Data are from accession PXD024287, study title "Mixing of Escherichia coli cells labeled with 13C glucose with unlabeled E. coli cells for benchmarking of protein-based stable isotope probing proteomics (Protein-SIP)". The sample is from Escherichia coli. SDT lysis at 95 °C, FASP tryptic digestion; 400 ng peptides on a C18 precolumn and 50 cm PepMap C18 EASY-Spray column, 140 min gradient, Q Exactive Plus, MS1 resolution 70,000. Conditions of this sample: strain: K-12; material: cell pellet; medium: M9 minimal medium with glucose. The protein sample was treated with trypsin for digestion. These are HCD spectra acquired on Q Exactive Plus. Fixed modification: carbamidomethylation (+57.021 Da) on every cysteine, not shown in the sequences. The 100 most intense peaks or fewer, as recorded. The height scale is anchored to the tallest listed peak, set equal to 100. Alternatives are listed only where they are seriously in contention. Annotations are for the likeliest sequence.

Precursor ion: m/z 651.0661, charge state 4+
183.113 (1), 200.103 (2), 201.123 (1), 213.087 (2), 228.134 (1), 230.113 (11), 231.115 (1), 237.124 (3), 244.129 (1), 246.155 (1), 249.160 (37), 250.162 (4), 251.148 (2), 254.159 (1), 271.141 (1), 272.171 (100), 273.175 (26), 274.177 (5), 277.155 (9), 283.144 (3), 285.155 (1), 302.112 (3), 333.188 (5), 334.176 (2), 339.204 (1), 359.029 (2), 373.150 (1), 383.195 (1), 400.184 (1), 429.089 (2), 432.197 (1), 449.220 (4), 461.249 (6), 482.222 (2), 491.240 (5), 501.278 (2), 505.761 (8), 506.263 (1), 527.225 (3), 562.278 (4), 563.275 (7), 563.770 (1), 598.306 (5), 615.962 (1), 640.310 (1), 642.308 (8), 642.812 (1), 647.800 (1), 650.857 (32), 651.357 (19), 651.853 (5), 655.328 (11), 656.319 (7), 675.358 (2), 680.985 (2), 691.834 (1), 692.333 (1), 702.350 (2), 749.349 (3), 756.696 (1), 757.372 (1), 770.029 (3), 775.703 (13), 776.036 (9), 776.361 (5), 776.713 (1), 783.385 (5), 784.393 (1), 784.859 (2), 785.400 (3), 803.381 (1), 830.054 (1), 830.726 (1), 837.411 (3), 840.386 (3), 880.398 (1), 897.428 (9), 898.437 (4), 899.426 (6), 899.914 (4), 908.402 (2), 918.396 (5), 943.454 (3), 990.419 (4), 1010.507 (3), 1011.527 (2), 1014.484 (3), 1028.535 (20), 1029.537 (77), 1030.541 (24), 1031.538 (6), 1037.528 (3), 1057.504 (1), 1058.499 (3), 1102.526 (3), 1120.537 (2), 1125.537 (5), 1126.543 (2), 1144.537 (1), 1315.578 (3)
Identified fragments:
246.155 y2
249.160 a2
250.162 a2 iso1
277.155 b2
285.155 internal GNL
333.188 y3
334.176 b3
373.150 internal DAW
383.195 y7-H2O++
400.184 internal GNLD
449.220 y8++
461.249 y4
505.761 y9++
506.263 y9++ iso1
563.275 y10++
598.306 y5
647.800 y11-NH3++
655.328 y6
656.319 y11++
680.985 y18+++
691.834 y12++
692.333 y12++ iso1
749.349 y13++
756.696 y20+++
775.703 y21+++
776.036 y21+++ iso1
776.361 y14-NH3++
783.385 y7
784.393 y7 iso1
784.859 y14++
830.054 y22+++
840.386 y15-NH3++
880.398 y8-NH3
897.428 y8
898.437 y8 iso1
899.426 y16++
1010.507 y9
1125.537 y10
1126.543 y10 iso1
Candidate peptides:
1) LYGNLDKTQADAWDINQGHQSAR	high, 99%
Modifications: none
Formula: C111H169N35O38
Theoretical neutral mass: 2600.2368 Da
Precursor error: -0.6 ppm
Matched intensity: 30%
Cleavages seen: 18 of 22
Observed mass: 2600.235 Da